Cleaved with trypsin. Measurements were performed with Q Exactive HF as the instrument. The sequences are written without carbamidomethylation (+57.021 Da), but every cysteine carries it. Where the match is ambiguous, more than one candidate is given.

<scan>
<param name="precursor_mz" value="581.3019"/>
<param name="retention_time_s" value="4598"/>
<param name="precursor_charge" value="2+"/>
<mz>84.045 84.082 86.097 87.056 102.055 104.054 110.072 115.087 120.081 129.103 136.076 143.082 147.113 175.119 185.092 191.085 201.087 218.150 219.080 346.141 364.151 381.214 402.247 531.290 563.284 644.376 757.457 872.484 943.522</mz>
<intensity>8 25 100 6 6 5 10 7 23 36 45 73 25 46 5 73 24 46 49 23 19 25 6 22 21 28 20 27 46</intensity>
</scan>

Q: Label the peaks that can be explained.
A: 175.119 (y1) | 402.247 (y3) | 531.290 (y4) | 644.376 (y5) | 757.457 (y6) | 872.484 (y7) | 943.522 (y8) | 219.080 (b2) | 191.085 (a2) | 84.045 (E-18 immonium) | 86.097 (L/I immonium) | 102.055 (E immonium) | 104.054 (M immonium)

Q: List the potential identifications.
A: SMADLLEQVR [0.99]

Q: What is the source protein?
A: TetR/AcrR family transcriptional regulator (PWF71_15330, A0AAJ5VAG2, Microbacterium maritypicum), residues 67 to 76.

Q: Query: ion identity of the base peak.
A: m/z 86.097, ion L/I immonium, the immonium ion of leucine or isoleucine.

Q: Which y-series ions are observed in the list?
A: y1, y3, y4, y5, y6, y7 and y8.